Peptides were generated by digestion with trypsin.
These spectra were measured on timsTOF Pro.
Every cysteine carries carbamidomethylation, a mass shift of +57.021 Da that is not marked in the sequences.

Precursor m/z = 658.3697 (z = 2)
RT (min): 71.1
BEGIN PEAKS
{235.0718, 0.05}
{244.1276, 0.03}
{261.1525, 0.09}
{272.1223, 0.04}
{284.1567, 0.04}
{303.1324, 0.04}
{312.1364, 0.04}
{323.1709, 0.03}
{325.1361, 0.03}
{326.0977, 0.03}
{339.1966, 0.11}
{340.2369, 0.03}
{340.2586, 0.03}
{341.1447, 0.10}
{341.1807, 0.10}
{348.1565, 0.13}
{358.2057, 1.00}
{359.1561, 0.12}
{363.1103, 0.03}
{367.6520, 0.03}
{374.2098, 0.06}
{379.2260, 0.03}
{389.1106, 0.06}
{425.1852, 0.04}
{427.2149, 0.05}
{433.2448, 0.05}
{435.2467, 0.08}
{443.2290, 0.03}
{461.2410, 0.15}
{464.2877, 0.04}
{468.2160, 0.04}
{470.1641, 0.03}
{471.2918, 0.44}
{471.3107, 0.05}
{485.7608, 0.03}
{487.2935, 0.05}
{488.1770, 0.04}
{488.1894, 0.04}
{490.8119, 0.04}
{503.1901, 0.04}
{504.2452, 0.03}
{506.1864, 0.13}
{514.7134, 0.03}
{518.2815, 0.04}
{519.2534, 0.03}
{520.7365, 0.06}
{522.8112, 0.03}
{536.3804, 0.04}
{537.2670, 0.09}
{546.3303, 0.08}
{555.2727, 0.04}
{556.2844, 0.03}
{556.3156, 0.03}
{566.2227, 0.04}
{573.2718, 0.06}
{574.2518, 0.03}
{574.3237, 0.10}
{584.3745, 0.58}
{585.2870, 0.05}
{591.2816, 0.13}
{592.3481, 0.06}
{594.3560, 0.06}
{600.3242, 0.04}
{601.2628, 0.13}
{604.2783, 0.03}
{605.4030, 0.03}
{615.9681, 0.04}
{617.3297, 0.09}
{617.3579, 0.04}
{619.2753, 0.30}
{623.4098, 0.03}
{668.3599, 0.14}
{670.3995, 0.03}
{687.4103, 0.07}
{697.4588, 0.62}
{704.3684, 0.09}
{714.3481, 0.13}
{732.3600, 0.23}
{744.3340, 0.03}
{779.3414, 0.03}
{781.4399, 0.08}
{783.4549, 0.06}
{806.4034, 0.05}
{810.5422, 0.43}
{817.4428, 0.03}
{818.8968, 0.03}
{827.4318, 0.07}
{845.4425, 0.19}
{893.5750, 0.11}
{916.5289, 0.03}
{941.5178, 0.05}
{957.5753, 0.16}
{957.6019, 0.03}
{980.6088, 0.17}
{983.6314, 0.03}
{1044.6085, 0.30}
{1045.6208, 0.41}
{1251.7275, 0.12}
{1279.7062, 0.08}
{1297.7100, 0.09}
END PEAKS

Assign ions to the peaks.
261.1525 [y2 +NK], 358.2057 [y3 +P], 471.2918 [y4 +L], 584.3745 [y5 +L], 697.4588 [y6 +I], 810.5422 [y7 +L], 957.5753 [y8 +M[Oxidation]], 1044.6085 [y9 +S], 522.8112 [y9++], 272.1223 [b3 +DGV], 359.1561 [b4 +S], 506.1864 [b5 +M[Oxidation]], 619.2753 [b6 +L], 732.3600 [b7 +I], 845.4425 [b8 +L], 341.1807 [y3-NH3], 893.5750 [y8-CH4SO], 980.6088 [y9-CH4SO], 490.8119 [y9-CH4SO++], 592.3481 [y11-NH3++], 341.1447 [b4-H2O], 488.1770 [b5-H2O], 555.2727 [b6-CH4SO], 601.2628 [b6-H2O], 668.3599 [b7-CH4SO], 714.3481 [b7-H2O], 781.4399 [b8-CH4SO], 827.4318 [b8-H2O], 244.1276 [a3], 591.2816 [a6], 817.4428 [a8], 235.0718 [int. SM[Oxidation]], 340.2586 [int. LIL], 348.1565 [int. SM[Oxidation]L], 374.2098 [int. M[Oxidation]LI], 461.2410 [int. SM[Oxidation]LI], 487.2935 [int. M[Oxidation]LIL]

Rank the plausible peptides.
DGVSM[Oxidation]LILLPNK
Est. probability: 0.99
Runners-up: none in contention

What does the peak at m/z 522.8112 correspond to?
It is y9++ at m/z 522.8112: the last 9 residues (SMLILLPNK), charge 2+.

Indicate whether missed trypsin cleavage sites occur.
Missed cleavages: none.